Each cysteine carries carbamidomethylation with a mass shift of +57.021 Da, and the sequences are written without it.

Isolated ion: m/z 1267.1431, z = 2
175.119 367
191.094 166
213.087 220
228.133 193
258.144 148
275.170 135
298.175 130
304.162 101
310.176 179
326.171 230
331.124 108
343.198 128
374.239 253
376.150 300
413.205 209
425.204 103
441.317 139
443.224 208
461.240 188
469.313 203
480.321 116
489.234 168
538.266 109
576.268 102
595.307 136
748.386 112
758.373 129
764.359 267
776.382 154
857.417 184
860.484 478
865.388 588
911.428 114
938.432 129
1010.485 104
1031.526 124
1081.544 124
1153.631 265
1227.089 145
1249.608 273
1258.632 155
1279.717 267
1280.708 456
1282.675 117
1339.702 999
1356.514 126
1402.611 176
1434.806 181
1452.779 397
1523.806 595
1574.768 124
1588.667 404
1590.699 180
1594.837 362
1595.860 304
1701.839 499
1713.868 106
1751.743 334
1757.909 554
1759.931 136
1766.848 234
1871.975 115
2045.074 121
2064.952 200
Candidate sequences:
#1 YPDISSLYAAIGEGHVTAQSVVQK, 90%
Chemical formula: C113H177N29O37
Precursor mass error: -5.7 ppm
Bonds covered: 14 of 23
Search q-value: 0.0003
Protein: Bifunctional (P)ppGpp synthase/hydrolase relA (relA2, A0ABY3ZFJ8)
Residues: 632-655
Species: Streptomyces rimosus
Observed mass: 2532.272 Da
Residues the ladder does not order: Y1-D3, S6-L7, G14-H15, T17-V21, Q23-K24
Identified fragments: y13 (1339.702), y15 (1523.806), y17 (1757.909), y8 (860.484), y14 (1452.779), y16 (1594.837), b3 (376.150), y11 (1153.631), y3 (374.239), internal-PDI (326.171), internal-PDIS (413.205), a4 (461.240), b4 (489.234), p-17^2 (1258.632), b7 (776.382), y2-17 (258.144), y2 (275.170), b7-18 (758.373), b15 (1574.768), y20 (2045.074), y12 (1282.675), a7 (748.386), b9 (1010.485), b5 (576.268)

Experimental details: Sample from Streptomyces rimosus subsp. rimosus. Sample details: material: cells. Proteins were subjected to digestion with trypsin. Which instrument? Q Exactive HF. Processing: isotope clusters collapsed and converted to charge 1; other peaks left as measured.